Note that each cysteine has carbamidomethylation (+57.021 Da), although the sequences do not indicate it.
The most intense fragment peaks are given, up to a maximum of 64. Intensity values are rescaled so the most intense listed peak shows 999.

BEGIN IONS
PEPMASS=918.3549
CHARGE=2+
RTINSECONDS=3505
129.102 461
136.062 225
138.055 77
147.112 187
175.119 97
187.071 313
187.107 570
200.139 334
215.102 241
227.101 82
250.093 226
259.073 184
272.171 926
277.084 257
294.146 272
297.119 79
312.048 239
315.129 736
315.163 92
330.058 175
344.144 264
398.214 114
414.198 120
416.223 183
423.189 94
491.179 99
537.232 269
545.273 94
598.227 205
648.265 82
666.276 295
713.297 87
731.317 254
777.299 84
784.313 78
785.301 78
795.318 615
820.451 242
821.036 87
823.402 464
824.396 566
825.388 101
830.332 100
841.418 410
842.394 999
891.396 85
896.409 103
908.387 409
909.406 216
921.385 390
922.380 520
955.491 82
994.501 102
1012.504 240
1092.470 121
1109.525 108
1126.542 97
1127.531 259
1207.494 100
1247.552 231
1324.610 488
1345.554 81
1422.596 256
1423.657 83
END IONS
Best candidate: DVEM[+15.9949]GNS[+79.9663]VIEENEM[+15.9949]K (high, 99%)
Mods: oxidation on M4, phosphorylation on S7 and oxidation on M14; Theoretical neutral mass: 1834.7002 Da; Bond coverage: 9 of 14; Precursor neutral mass: 1834.695 Da; Residues whose order the peaks leave open: D1-V2, G5-I9
Explained peaks: y6 795.32 | a2 187.11 | y1-H2O 129.10 | y5 666.28 | y2 294.15 | y4 537.23 | b3 344.14 | y6-CH4SO 731.32 | b2 215.10 | y11-H3PO4 1247.55 | y1 147.11 | b8-H3PO4 830.33 | b4 491.18 | y3 423.19 | y6-H2O 777.30 | y5-H2O 648.27

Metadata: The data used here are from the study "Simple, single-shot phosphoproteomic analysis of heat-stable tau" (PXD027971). Species listed for the study: Macaca mulatta and Rattus norvegicus. Sample details: material: dorsolateral prefrontal cortex; time: 15.5 years of age; age group: young; extract: heat-stable fraction, TiO2 phosphopeptide enrichment. The sample was digested using trypsin. Spectra from Q Exactive.